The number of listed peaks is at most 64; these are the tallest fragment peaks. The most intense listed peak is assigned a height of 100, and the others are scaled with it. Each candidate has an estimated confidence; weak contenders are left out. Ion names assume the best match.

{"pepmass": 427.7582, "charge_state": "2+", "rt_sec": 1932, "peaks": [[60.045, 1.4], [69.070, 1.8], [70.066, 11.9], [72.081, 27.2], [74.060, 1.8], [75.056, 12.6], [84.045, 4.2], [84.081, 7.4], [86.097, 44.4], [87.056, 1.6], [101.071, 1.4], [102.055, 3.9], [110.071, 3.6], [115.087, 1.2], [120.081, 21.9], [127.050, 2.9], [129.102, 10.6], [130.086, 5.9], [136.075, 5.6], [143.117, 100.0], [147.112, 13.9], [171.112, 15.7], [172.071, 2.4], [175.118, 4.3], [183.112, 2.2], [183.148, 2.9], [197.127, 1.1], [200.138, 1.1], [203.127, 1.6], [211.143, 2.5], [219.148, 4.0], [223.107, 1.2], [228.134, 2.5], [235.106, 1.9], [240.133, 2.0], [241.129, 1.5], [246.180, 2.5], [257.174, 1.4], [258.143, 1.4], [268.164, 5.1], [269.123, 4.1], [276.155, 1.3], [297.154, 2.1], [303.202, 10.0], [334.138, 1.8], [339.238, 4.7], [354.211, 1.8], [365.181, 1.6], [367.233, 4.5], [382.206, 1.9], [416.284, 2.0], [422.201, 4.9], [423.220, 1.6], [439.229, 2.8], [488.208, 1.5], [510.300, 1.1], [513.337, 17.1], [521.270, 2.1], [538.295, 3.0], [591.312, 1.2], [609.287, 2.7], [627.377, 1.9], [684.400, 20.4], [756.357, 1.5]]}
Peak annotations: a2 at 143.117; Imm-L/I at 86.097; Imm-V at 72.081; y7 at 684.400; y5 at 513.337; b2 at 171.112; y1 at 147.112; Imm-P at 70.066; y1-H2O at 129.102; y3 at 303.202; Imm-K-NH3 at 84.081; y1-NH3 at 130.086; internal PLG at 268.164; b5-NH3 at 422.201; internal PLGV at 367.233; internal GNP at 269.123; internal PL-CO at 183.148; b5 at 439.229; internal PL at 211.143; y2 at 246.180; b3 at 228.134; internal GN at 172.071; y4 at 416.284; internal IGNP at 382.206; y6 at 627.377; Imm-N at 87.056; y5 2+ at 257.174; a3 at 200.138
Candidates:
* GIGNPLGVK (prob. 99%)
Chemical formula: C38H67N11O11
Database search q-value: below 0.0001
Species: Phaeodactylum tricornutum
Neutral mass: 853.502 Da

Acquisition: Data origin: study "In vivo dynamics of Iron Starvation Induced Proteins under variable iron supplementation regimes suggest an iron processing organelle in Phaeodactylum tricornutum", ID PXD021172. The sample was sourced from Phaeodactylum tricornutum. Recorded for this sample: material: cells. The peptides come from proteins digested with trypsin. Recorded on Q Exactive Plus.